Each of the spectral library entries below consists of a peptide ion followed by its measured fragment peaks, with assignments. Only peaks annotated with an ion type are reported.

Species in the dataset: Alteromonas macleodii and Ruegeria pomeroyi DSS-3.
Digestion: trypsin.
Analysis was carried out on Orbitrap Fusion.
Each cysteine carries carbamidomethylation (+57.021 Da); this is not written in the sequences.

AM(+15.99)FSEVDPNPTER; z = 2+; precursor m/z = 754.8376
155.081[6] = b2-CH4SO
175.119[37] = y1
219.080[58] = b2
357.178[6] = y6++
366.146[8] = b3
502.260[11] = y4
713.357[100] = y6
828.383[20] = y7
927.447[9] = y8
1056.487[10] = y9
1143.511[13] = y10
1290.597[23] = y11
Reliability: confident, 99%

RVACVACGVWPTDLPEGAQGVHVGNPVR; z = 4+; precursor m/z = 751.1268
159.092[100] = immonium W
171.113[10] = int(VA)
175.119[15] = y1
199.107[12] = int(PT)
227.102[7] = int(PE)
296.124[14] = int(PTD-H2O)
314.134[63] = int(PTD)
371.239[13] = y3
427.218[21] = int(PTDL)
487.242[9] = b4
542.305[33] = y5
580.277[28] = b10++
586.312[14] = b5
595.823[13] = y12++
614.985[11] = y18+++
641.373[18] = y6
657.350[15] = b6
708.870[90] = y14++
765.413[18] = y15++
778.432[31] = y7
817.376[10] = b7
822.926[9] = y16++
873.454[11] = y17++
874.399[47] = b8
913.468[7] = y18-NH3++
921.975[39] = y18++
934.516[24] = y9
945.473[54] = a9
973.469[90] = b9
1015.018[9] = y19++
1062.579[12] = y10
1131.554[22] = a10
1159.548[39] = b10
1190.638[16] = y12
1416.733[57] = y14
Reliability: confident, 99%